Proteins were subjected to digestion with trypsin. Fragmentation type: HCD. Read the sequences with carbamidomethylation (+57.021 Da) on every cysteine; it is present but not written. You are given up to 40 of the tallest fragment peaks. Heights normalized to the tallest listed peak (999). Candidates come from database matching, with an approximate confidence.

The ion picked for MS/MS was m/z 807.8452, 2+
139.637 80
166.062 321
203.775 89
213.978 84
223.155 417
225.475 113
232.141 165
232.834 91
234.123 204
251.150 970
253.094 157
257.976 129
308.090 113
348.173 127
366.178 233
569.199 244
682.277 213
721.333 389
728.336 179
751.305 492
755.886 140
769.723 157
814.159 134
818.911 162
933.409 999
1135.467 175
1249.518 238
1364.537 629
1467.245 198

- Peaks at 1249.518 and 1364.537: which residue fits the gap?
  The interval measures 115.019 and matches aspartate (D), residue mass 115.027.

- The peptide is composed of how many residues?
  The peptide is 14 residues long.

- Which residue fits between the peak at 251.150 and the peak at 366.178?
  Taking the difference yields 115.028, in agreement with aspartate (D), residue mass 115.027.

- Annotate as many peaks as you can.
  a2	223.155
y2	232.141
b2	251.150
internal-HD	253.094
b3-18	348.173
b3	366.178
b6	682.277
y6	721.333
y13(2+)	751.305
y8	933.409
y10	1135.467
y11	1249.518
y12	1364.537

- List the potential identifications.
  IHDNSDPDLSCEGR
ID confidence: very high
Close rivals: none

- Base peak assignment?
  m/z 933.409 is y8: the last 8 residues (PDLSCEGR), charge 1+.

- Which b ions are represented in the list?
  b2, b3 and b6.

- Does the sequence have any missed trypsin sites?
  No, none.